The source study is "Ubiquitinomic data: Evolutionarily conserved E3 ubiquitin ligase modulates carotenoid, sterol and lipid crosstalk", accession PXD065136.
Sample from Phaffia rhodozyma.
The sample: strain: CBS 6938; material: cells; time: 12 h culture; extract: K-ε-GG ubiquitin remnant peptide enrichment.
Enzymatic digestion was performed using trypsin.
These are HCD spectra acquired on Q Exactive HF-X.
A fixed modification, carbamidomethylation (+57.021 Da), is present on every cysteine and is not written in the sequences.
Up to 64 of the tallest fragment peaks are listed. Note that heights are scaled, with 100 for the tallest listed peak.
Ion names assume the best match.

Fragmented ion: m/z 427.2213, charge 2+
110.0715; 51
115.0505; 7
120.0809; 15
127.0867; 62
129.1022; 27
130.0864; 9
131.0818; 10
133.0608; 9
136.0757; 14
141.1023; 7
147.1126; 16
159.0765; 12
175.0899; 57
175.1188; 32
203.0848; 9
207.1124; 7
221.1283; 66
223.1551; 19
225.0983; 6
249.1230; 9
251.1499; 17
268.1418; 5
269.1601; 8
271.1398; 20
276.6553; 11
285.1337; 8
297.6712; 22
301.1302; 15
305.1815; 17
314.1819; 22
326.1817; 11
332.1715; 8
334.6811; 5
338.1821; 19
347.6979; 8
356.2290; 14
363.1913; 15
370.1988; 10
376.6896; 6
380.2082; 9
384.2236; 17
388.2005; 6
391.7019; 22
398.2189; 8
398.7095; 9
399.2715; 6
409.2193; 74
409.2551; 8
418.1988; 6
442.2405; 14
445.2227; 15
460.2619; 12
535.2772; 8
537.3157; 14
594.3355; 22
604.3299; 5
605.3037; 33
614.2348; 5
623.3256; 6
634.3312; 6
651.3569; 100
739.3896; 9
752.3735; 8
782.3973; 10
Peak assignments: 175.1188 is y1 +R, 338.1821 is y2 +Y, 409.2193 is y3 +A, 537.3157 is y4 +K, 269.1601 is y4++, 334.6811 is y5++ +M, 739.3896 is y6 +A, 370.1988 is y6++, 115.0505 is b1 +(+43.01)-A, 445.2227 is b4 +AMK, 136.0757 is immonium Y
Best candidate: (+43.01)-AAMKAYR - 85%; alternatively something else - 15%
Calculated monoisotopic mass: 852.4276 Da
Precursor error: +0.5 ppm
Intensity explained: 19%
Cleavages seen: 6 of 6
Source protein: Peptidase M20, dimerisation domain (A0A0F7SF20)